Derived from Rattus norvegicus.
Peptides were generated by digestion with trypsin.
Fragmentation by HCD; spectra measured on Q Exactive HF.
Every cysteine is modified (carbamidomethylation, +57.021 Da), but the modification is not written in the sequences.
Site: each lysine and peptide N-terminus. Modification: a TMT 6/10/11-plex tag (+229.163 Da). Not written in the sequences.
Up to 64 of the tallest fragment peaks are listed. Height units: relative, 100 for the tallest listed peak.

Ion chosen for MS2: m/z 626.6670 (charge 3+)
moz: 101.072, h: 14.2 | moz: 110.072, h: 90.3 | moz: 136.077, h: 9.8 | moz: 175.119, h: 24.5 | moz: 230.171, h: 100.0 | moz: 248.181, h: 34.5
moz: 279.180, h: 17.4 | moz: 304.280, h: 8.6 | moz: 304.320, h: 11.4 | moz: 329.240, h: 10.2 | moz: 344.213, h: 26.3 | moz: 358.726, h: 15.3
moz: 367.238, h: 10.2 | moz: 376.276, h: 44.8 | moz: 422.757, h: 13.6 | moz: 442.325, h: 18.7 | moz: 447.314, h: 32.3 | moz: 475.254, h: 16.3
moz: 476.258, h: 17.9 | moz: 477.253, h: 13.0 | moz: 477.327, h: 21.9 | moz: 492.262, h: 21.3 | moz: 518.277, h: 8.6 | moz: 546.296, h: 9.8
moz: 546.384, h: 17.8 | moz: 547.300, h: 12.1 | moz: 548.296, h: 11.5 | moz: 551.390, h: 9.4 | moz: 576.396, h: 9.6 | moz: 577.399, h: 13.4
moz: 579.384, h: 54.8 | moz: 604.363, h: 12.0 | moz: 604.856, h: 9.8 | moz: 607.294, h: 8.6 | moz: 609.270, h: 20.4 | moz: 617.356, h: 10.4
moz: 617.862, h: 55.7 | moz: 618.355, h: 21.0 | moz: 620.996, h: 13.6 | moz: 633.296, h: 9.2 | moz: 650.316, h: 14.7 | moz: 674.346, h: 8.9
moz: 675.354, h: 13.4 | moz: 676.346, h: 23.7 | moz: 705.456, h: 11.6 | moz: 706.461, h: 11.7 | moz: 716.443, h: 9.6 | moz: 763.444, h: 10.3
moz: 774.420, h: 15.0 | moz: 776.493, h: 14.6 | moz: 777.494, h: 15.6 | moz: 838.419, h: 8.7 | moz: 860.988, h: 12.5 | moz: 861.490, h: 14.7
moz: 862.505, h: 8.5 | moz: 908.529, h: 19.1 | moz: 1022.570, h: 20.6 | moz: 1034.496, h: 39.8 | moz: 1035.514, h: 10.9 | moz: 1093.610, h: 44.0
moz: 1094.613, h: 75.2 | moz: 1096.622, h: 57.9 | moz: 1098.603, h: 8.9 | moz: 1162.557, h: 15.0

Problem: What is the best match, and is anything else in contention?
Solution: {"VLHHQGEQLDSVMR": "99%"}

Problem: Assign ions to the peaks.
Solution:
101.072: immonium Q
110.072: immonium H
175.119: y1
230.171: tag ion
329.240: b1
358.726: b4^2
422.757: b5^2
442.325: b2
492.262: y4
551.390: a3
579.384: b3
607.294: y5
620.996: parent-NH3^3
650.316: y11^2
716.443: b4
1034.496: y9
1162.557: y10

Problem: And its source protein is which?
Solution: Synaptosomal-associated protein 47 (Snap47, Q6P6S0), residues 139 to 152.

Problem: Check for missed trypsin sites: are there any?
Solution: No missed sites.

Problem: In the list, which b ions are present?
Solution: b1, b2, b3, b4 and b5.